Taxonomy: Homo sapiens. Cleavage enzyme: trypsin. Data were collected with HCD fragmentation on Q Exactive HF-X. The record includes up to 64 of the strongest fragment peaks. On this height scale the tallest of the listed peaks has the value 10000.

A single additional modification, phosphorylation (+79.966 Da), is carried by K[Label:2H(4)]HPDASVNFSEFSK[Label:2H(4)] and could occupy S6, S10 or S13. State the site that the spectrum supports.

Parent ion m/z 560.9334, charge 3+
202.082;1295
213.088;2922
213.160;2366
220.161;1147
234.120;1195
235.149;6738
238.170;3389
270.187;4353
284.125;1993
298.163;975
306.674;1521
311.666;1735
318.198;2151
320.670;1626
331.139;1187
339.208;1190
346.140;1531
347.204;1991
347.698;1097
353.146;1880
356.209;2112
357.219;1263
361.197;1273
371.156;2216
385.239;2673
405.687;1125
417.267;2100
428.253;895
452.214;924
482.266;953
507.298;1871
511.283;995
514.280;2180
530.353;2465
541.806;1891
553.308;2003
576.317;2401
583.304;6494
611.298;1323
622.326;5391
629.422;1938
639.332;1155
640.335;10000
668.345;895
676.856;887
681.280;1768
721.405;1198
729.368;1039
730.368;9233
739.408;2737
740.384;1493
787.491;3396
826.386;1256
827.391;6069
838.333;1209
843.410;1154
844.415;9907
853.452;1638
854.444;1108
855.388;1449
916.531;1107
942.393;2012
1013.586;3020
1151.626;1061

Judged by y_2 at 238.170, y_3 at 385.239 and y_4 at 514.280, the fit is to S10 and not to S13. Ion evidence (b_6 at 640.335, b_7 at 739.408 and y_7 at 942.393) fits S10, not S6. The site is S10, that is, K[Label:2H(4)]HPDASVNFS[Phospho]EFSK[Label:2H(4)].

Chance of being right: 0.99
Fragment assignments: 238.170 is y_2 +SK[Label:2H(4)], 385.239 is y_3 +F, 514.280 is y_4 +E, 681.280 is y_5 +S[Phospho], 942.393 is y_7 +NF, 270.187 is b_2 +K[Label:2H(4)]H, 482.266 is b_4 +PD, 553.308 is b_5 +A, 640.335 is b_6 +S, 320.670 is b_6^2, 739.408 is b_7 +V, 853.452 is b_8 +N, 220.161 is y_2-18, 583.304 is y_5-98, 730.368 is y_6-98, 844.415 is y_7-98, 622.326 is b_6-18, 311.666 is b_6-18^2, 361.197 is b_7-18^2, 213.088 is int PD, 284.125 is int PDA, 371.156 is int PDAS